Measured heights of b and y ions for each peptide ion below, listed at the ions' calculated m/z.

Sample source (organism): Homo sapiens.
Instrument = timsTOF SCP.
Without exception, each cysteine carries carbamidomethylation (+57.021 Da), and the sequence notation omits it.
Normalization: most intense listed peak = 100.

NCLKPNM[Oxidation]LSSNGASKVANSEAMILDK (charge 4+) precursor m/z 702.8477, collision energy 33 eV
	1020.503:33.9 y9
	987.475:71.8 b8
	967.996:45.2 y19++
	911.454:74.2 y18++
	874.391:44.4 b7
	767.401:8.9 y15++
	727.356:18.5 b6
	703.371:100.0 y13++
	702.324:42.7 b13++
	595.808:50.0 y11++
	546.274:43.6 y10++
	516.260:54.8 b4
	510.755:41.1 y9++
	494.241:56.4 b8++
	437.699:7.3 b7++

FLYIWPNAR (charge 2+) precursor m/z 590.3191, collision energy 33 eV
	1032.562:11.7 y8
	919.478:47.6 y7
	756.415:34.0 y6
	723.386:24.8 b5
	643.331:79.6 y5
	457.252:86.9 y4
	424.223:25.2 b3
	360.199:47.6 y3
	261.160:100.0 b2
	246.156:40.3 y2

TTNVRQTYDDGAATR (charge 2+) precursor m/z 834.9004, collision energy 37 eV
	1194.539:12.7 b10
	1097.486:67.6 y10
	1079.512:81.7 b9
	969.427:43.7 y9
	705.316:33.8 y7
	590.289:70.4 y6
	572.315:35.2 b5
	475.262:100.0 y5
	317.146:85.9 b3

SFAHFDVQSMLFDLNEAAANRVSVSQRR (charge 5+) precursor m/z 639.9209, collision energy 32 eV
	987.581:62.0 y8
	804.367:28.3 b7
	779.414:56.5 y14++
	732.411:100.0 y6
	705.299:63.0 b6
	657.871:54.3 y12++
	622.353:56.5 y11++
	590.272:28.3 b5
	510.233:81.5 b9++
	235.108:88.0 b2